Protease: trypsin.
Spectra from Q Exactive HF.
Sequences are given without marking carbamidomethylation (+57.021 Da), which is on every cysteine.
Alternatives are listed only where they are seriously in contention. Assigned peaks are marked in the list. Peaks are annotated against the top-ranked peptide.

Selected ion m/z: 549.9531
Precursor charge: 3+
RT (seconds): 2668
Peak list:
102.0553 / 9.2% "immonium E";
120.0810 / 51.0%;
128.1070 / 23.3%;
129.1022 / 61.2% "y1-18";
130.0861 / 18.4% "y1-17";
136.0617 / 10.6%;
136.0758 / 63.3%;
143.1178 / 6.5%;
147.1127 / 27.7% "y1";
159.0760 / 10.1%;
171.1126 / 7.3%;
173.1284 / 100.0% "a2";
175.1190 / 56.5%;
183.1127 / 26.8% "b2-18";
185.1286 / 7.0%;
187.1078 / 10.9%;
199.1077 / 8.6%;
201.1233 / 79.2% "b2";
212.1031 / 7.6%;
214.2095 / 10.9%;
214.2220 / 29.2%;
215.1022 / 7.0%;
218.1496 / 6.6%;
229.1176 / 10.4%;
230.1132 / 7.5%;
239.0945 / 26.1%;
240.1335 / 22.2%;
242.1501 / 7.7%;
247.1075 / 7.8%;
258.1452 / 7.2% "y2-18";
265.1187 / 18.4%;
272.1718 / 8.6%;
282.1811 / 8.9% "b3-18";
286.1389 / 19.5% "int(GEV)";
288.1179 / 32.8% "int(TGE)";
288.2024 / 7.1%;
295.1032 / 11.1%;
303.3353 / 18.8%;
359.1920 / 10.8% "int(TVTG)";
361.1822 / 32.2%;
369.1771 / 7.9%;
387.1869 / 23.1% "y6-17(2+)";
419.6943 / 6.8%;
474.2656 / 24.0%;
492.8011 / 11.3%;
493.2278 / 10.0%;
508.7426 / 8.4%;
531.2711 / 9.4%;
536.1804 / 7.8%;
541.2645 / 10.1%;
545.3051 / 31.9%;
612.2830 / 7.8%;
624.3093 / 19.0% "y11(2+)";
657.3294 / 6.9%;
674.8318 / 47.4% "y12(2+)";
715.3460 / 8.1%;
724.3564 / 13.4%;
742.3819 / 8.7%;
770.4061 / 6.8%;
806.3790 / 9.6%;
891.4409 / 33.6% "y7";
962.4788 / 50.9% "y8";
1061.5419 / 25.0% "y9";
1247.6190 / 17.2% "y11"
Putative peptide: VTVTGEVATQEEKEK (99%)
Modified residues: none; Error: +0.7 ppm; Intensity explained: 47%; Bonds covered: 7 of 14; Order not fixed by the main ion series: V1-T2, G5-E6, T9-E14